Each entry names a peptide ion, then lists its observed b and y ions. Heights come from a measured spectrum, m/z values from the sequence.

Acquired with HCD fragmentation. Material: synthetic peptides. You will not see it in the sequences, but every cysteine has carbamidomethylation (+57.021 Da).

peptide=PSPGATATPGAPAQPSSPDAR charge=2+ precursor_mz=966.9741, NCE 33
175.119	4 y1
185.092	6 b2
246.156	33 y2
282.145	2 b3
339.166	5 b4
361.183	1 y3
410.203	11 b5
458.236	7 y4
511.251	5 b6
513.254	2 y10++
545.268	3 y5
548.773	1 y11++
577.283	1 y12++
582.288	6 b7
625.810	5 y13++
632.300	1 y6
676.334	2 y14++
683.336	8 b8
729.353	29 y7
762.376	1 y16++
837.410	1 b10
857.411	4 y8
874.932	10 y19++
908.447	3 b11
918.448	1 y20++
928.448	1 y9
1025.501	34 y10
1096.538	4 y11
1153.560	8 y12
1204.596	1 b14
1250.612	100 y13
1351.660	16 y14
1422.697	11 y15
1475.713	1 b17
1523.745	9 y16
1594.782	1 y17
1651.803	2 y18
1748.856	1 y19

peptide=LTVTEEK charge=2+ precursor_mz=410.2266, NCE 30
147.113	14 y1
215.139	32 b2
276.155	28 y2
303.161	1 y5++
405.198	12 y3
506.246	56 y4
605.314	100 y5
706.362	87 y6

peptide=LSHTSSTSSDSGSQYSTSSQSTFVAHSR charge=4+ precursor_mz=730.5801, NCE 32
175.119	15 y1
201.123	18 b2
262.151	28 y2
285.161	7 y5++
338.182	17 b3
399.210	58 y3
409.219	10 y7++
439.230	20 b4
444.707	6 b9++
452.735	5 y8++
470.247	100 y4
516.765	8 y9++
545.736	11 b11++
560.281	27 y10++
569.315	56 y5
574.247	11 b12++
603.797	23 y11++
613.294	13 b6
617.763	10 b13++
654.321	44 y12++
697.837	97 y13++
706.982	6 y20+++
714.342	28 b7
716.384	47 y6
763.324	6 b15++
779.368	65 y14++
801.374	15 b8
817.432	37 y7
843.398	16 y15++
886.723	5 b26+++
886.914	10 y16++
888.406	10 b9
904.464	79 y8
915.424	21 y17++
958.940	10 y18++
1003.433	24 b10
1016.454	7 y19++
1032.522	25 y9
1090.465	15 b11
1119.554	34 y10
1147.486	14 b12
1206.586	24 y11
1234.518	9 b13
1307.634	15 y12
1362.577	7 b14
1394.666	18 y13
1557.729	6 y14

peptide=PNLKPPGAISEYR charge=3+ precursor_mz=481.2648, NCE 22
175.119	6 y1
212.103	41 b2
275.671	5 b5++
277.632	6 y4++
324.197	8 b6++
325.187	14 b3
334.174	20 y5++
338.182	46 y2
352.708	11 b7++
388.227	31 b8++
444.769	51 b9++
467.225	25 y3
488.285	13 b10++
495.256	74 y9++
552.806	22 b11++
554.257	100 y4
559.304	38 y10++
615.846	36 y11++
667.341	20 y5
672.867	94 y12++
775.446	20 b8
795.400	6 y7
989.505	17 y9